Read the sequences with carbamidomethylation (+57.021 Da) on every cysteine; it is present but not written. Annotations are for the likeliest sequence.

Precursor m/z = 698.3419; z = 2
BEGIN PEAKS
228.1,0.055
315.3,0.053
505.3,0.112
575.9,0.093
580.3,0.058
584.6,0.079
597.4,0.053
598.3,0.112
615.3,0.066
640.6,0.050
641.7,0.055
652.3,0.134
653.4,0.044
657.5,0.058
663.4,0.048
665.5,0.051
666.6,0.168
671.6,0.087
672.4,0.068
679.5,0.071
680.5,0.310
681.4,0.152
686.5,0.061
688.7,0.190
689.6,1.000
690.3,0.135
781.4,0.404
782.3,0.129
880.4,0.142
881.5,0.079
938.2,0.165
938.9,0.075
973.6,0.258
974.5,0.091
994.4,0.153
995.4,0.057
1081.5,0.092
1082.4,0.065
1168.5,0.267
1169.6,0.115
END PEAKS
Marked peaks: 505.3 (y5), 652.3 (y6 +M[Oxidation]), 781.4 (y7 +E), 880.4 (y8 +V), 994.4 (y9 +N), 1081.5 (y10 +S), 1168.5 (y11 +S), 641.7 (y12 2+ +N), 228.1 (b2 +LN), 315.3 (b3 +S), 615.3 (b6 +SNV), 575.9 (y11-H2O 2+), 597.4 (b6-H2O), 598.3 (b6-NH3), 689.6 (precursor-H2O 2+), 653.4 (y6 13C), 782.3 (y7 13C), 881.5 (y8 13C), 995.4 (y9 13C), 1082.4 (y10 13C), 1169.6 (y11 13C)
Shortlist:
- LNSSNVEM[Oxidation]GTVTK - near certain
Theoretical neutral mass: 1394.6711 Da; Order not shown by the fragments: G9-K13

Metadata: Sample from Magallana gigas. Sample conditions: material: gill mitochondria; extract: phosphoprotein-enriched mitochondrial proteins. Peptides were produced with trypsin as the protease. Fragment masses are of low resolution, good to about 0.5 m/z.